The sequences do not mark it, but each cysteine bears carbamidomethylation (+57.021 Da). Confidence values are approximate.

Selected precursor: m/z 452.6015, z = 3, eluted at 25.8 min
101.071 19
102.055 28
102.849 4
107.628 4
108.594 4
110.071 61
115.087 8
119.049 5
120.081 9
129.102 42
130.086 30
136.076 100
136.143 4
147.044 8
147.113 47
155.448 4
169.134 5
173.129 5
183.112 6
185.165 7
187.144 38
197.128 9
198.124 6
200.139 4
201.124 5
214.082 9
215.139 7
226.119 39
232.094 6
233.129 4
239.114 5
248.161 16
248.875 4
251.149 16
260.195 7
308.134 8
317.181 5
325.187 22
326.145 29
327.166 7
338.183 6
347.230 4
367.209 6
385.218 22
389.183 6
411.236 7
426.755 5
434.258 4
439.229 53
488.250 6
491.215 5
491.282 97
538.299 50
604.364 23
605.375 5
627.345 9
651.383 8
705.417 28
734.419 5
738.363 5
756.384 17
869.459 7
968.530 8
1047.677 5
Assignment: TSHLVITIGSSIK, confident
Chemical formula: C60H106N16O19 | Monoisotopic mass: 1354.7820 Da | Precursor mass error: +0.5 ppm | Precursor neutral mass: 1354.783 Da
Peak annotations:
- immonium H, 110.071
- y1-H2O, 129.102
- y1-NH3, 130.086
- y1, 147.113
- int. SI-CO, 173.129
- int. SI-H2O, 183.112
- int. IT-CO, 187.144
- int. IT-H2O, 197.128
- int. SI, 201.124
- int. GSS-H2O, 214.082
- int. IT, 215.139
- int. GSS, 232.094
- int. HL, 251.149
- y2, 260.195
- b3-H2O, 308.134
- b3, 326.145
- int. SHL, 338.183
- y3, 347.230
- a4, 411.236
- y4, 434.258
- b4, 439.229
- y5, 491.282
- b5, 538.299
- y6, 604.364
- b6, 651.383
- y7, 705.417
- b7-H2O, 734.419
Probably mixed in: YPQVLEEIHTK, 3+, precursor 452.91. Ions: y2 248.161, y3 385.218, b3 389.183, b4 488.250, y5 627.345, y6 756.384

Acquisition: The sample: organism: Helicobacter pylori. Proteins were digested with trypsin.